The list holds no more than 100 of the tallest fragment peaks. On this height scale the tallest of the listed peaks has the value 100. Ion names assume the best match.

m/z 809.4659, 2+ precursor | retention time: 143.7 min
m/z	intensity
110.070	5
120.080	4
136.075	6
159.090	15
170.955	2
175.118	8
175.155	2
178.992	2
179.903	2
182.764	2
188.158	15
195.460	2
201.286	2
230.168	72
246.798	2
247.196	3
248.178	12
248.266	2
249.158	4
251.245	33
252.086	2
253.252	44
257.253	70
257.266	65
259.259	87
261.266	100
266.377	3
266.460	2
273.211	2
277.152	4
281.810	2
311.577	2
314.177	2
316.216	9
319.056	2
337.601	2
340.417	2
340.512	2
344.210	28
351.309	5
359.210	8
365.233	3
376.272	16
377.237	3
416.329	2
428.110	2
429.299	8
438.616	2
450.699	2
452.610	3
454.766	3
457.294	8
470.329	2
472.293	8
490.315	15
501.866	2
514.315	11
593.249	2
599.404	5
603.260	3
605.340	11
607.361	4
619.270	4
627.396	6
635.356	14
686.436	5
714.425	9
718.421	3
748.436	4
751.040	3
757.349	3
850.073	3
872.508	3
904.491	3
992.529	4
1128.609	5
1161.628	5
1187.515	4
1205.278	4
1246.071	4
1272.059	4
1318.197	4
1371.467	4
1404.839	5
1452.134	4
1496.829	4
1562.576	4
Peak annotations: 159.090 imm(W), 230.168 cleaved tag, 316.216 a1, 344.210 b1, 376.272 y1, 429.299 a2, 457.294 b2, 490.315 y2, 514.315 b3, 599.404 a4, 605.340 y3, 627.396 b4, 686.436 a5, 714.425 b5, 718.421 y4, 904.491 y5, 1128.609 b8, 1161.628 y8
Ranked matches:
  [TMT6plex]-NLGLSWIDNK[TMT6plex] | 99%
PTMs: a TMT 6/10/11-plex tag on the N-terminus and a TMT 6/10/11-plex tag on K10; Backbone bonds with an ion: 9 of 9; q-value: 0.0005; Organism: Mytilus galloprovincialis; Order not shown by the fragments: none

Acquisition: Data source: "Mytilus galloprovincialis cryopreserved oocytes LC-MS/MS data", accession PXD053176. The biological source of the sample is Mytilus galloprovincialis. Experimental condition: material: oocytes; multiplexed conditions: seawater control, DMSO 1.5 M, ethylene glycol 1.5 M, each cryoprotectant with flash freezing or monitored slow freezing; fraction: 7. Proteolysis was carried out with trypsin. Note that the instrument was LTQ Orbitrap Elite.